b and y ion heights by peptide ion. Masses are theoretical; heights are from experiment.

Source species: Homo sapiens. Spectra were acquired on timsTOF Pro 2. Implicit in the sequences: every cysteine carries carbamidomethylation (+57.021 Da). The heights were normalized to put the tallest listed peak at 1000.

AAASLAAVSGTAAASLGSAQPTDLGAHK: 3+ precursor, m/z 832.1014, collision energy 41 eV
355.209;739 "y3"
412.230;551 "y4"
414.235;727 "b5"
485.272;526 "b6"
519.272;615 "y10(2+)"
525.314;325 "y5"
556.309;1000 "b7"
591.299;718 "y12(2+)"
640.341;397 "y6"
655.377;440 "b8"
741.389;265 "y7"
742.409;598 "b9"
838.442;663 "y8"
876.947;714 "y19(2+)"
900.479;509 "b11"
920.463;577 "y20(2+)"
966.500;432 "y9"
969.998;419 "y21(2+)"
971.516;457 "b12"
1005.516;603 "y22(2+)"
1037.537;222 "y10"
1041.035;517 "y23(2+)"
1042.553;632 "b13"
1097.577;603 "y24(2+)"
1124.569;150 "y11"
1181.591;649 "y12"
1381.707;47 "y14"
1452.744;423 "y15"

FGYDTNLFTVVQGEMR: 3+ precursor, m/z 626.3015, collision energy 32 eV
360.179;555 "y6(2+)"
483.187;169 "b4"
492.223;510 "y4"
620.282;1000 "y5"
698.278;418 "b6"
719.350;494 "y6"
811.362;625 "b7"
818.419;291 "y7"
919.467;345 "y8"
1066.535;272 "y9"

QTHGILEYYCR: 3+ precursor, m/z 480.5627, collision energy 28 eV
335.150;671 "y2"
424.194;981 "b4"
498.213;591 "y3"
537.258;354 "y8(2+)"
537.278;532 "b5"
650.362;397 "b6"
661.276;1000 "y4"
779.405;308 "b7"
790.319;265 "y5"
903.403;225 "y6"
1073.508;342 "y8"

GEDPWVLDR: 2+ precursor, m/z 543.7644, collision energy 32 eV
290.146;503 "y2"
302.098;311 "b3"
399.151;101 "b4"
403.230;537 "y3"
502.298;460 "y4"
585.230;311 "b5"
688.378;1000 "y5"
785.430;875 "y6"
797.383;271 "b7"
900.457;485 "y7"

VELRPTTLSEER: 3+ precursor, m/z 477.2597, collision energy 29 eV
317.164;310 "y5(2+)"
433.204;235 "y3"
520.236;783 "y4"
544.788;341 "y9(2+)"
601.330;880 "y10(2+)"
633.320;205 "y5"
665.852;1000 "y11(2+)"
696.404;211 "b6"
734.368;162 "y6"
797.452;203 "b7"
835.416;144 "y7"
910.536;156 "b8"
932.468;278 "y8"

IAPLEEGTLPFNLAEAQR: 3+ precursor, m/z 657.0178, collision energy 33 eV
374.215;541 "y3"
395.265;545 "b4"
503.257;573 "y4"
523.275;1000 "y9(2+)"
574.294;709 "y5"
687.378;464 "y6"
801.421;523 "y7"
811.420;468 "b8"
892.963;723 "y16(2+)"
924.504;268 "b9"
948.490;432 "y8"
1045.542;768 "y9"

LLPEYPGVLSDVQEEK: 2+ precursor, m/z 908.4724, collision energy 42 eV
405.198;614 "y3"
453.271;677 "b4"
533.257;910 "y4"
616.334;1000 "b5"
632.325;730 "y5"
713.387;413 "b6"
747.352;540 "y6"
834.384;725 "y7"
947.468;476 "y8"
982.561;937 "b9"
1200.611;916 "y11"
1363.674;481 "y12"

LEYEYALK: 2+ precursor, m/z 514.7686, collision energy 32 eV
260.197;302 "y2"
331.234;300 "y3"
406.197;184 "b3"
494.297;1000 "y4"
623.340;486 "y5"
786.403;868 "y6"
915.446;450 "y7"

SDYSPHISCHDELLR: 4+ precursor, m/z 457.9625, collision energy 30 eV
288.203;318 "y2"
391.711;450 "y6(2+)"
401.287;570 "y3"
444.198;293 "b8(2+)"
515.243;497 "y8(2+)"
530.330;604 "y4"
571.785;447 "y9(2+)"
640.314;388 "y10(2+)"
645.357;1000 "y5"
688.841;352 "y11(2+)"
732.357;391 "y12(2+)"
782.416;352 "y6"
942.446;430 "y7"
1029.478;690 "y8"
1142.562;237 "y9"
1279.621;168 "y10"